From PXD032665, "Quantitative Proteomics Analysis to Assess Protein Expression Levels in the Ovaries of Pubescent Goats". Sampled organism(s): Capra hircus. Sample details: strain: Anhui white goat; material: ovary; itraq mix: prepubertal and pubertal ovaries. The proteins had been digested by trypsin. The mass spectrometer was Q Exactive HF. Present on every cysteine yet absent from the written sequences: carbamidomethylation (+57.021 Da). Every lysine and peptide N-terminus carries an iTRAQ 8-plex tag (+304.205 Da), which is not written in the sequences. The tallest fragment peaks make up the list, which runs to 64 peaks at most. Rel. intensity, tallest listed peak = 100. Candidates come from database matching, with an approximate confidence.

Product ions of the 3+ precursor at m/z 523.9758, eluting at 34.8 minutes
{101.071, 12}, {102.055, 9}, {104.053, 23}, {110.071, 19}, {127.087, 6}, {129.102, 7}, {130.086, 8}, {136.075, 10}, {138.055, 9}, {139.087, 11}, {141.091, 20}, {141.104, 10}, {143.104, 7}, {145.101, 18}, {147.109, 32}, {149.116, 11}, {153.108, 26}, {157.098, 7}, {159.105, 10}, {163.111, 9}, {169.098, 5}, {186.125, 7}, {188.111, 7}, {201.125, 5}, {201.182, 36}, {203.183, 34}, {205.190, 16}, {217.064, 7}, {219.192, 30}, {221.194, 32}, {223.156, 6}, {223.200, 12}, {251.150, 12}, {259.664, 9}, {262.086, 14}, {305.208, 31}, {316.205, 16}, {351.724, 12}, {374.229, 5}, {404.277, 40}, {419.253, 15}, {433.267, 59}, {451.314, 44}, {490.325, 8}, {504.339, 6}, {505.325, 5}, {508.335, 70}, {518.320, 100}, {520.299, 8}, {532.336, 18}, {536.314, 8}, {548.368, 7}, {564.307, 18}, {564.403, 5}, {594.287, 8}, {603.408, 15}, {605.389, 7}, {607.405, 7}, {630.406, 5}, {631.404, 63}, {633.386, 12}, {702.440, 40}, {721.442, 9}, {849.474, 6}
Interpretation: VNLAM[Oxidation]NVGK
Reliability: 99%
Competing matches: none found
PTMs: oxidation on M5 | Precursor error: -7.3 ppm | Matched intensity: 40% | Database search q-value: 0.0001 | Protein's organism: Capra hircus | Precursor neutral mass: 1568.906 Da
Peak annotations: 104.05 imm M; 305.21 cleaved tag; 404.28 b1; 451.31 y1; 490.33 a2; 508.34 y2; 518.32 b2; 603.41 a3; 607.41 y3; 631.40 b3; 702.44 b4; 721.44 y4; 849.47 b5